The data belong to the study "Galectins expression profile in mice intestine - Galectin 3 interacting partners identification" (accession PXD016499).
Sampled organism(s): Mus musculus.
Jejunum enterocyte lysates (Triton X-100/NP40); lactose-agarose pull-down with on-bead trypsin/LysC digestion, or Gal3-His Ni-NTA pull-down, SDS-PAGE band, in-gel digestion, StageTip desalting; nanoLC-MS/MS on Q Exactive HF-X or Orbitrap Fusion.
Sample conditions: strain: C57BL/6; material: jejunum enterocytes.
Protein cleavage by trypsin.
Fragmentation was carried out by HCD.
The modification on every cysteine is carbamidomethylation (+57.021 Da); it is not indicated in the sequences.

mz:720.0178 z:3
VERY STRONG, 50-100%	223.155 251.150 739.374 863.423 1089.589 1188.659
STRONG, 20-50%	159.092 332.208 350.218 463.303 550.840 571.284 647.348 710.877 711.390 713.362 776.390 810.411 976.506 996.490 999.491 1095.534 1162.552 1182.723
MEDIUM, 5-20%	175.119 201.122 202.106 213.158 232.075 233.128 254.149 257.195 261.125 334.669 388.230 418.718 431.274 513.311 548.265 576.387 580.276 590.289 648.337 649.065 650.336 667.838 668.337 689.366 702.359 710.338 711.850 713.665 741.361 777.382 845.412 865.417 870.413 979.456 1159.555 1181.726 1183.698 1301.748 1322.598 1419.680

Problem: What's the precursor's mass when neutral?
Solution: That works out to 2157.032 Da: (m/z − 1.00728) × 3.

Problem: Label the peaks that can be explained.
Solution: [(159.092, "immonium W"), (334.669, "b6++"), (418.718, "b8++"), (431.274, "y3"), (571.284, "b5"), (580.276, "y8++"), (647.348, "y5"), (668.337, "b6"), (710.338, "y10++"), (739.374, "b7"), (810.411, "y6"), (979.456, "y7-NH3"), (996.490, "y7"), (999.491, "b9"), (1159.555, "y8"), (1162.552, "b10"), (1419.680, "y10")]

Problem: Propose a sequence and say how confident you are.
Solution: {"REGIDPAPYYWYTDQRK": "very strong, 99%"}